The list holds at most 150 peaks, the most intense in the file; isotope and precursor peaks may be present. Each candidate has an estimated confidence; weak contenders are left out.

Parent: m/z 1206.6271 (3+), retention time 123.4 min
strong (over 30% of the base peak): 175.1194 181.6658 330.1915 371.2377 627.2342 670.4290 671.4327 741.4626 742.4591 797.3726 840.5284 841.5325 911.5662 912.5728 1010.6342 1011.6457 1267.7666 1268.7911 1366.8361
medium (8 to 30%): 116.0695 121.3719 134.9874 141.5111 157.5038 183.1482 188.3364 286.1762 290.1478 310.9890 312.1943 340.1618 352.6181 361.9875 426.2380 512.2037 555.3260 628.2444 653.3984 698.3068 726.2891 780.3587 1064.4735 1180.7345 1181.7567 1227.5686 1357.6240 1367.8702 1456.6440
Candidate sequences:
  NPITGANEPFGEWLPGGQGDDVVSGLVAVAPITALR: probable, 90%
PTMs: none
Elemental formula: C162H253N43O51
Error: +1.9 ppm
Explained intensity: 62%
Backbone bonds with an ion: 12 of 35
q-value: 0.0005
Residues whose order the peaks leave open: N1-T4, G5-E8, P9-E12, W13-V22, G25-L26, P31-L35
Labelled peaks: y1 = 175.1194; y6 = 670.4290; y7 = 741.4626; y7 2+ = 371.2377; y8 = 840.5284; y9 = 911.5662; y10 = 1010.6342; y12 = 1180.7345; y13 = 1267.7666; y14 = 1366.8361; b4 = 426.2380; b8 = 797.3726; b12 = 1227.5686; y6-NH3 = 653.3984; b8-NH3 = 780.3587; internal VVS = 286.1762; internal PGGQ = 340.1618; y6 isotope = 671.4327; y7 isotope = 742.4591; y8 isotope = 841.5325; y9 isotope = 912.5728; y10 isotope = 1011.6457

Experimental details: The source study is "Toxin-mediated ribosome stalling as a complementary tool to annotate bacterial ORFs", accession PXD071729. The sample was prepared from Mycobacterium tuberculosis H37Rv. The sample was digested using trypsin. Tandem mass spectra were obtained on Orbitrap Eclipse.